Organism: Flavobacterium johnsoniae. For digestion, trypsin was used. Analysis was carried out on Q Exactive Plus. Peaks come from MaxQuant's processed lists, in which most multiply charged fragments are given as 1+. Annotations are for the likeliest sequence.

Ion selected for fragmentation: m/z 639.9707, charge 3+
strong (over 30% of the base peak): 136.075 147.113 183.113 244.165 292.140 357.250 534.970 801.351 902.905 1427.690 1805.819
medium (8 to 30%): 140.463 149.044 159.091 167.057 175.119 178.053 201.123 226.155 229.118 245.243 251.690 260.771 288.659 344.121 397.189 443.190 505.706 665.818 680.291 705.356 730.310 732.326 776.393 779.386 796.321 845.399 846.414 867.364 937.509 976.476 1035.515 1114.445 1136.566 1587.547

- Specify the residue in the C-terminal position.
  K (lysine).

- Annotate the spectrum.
  - y13+, 1427.690
- y2+, 244.165
- immonium Y, 136.075
- y16++, 902.905
- y3+, 357.250
- int PH[Carbamidomethyl], 292.140
- y1+, 147.113
- a2+, 201.123
- y7+, 779.386
- y15++, 845.399
- y13-H2O++, 705.356
- b2+, 229.118
- y11+, 1136.566
- y10+, 1035.515
- y2-H2O+, 226.155
- y12++, 665.818

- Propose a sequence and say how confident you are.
  LDDFPH[Carbamidomethyl]TGAQSYGDLPK (probable, 85%)

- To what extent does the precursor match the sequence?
  The theoretical m/z is 639.9708, which gives an error of -0.1 ppm.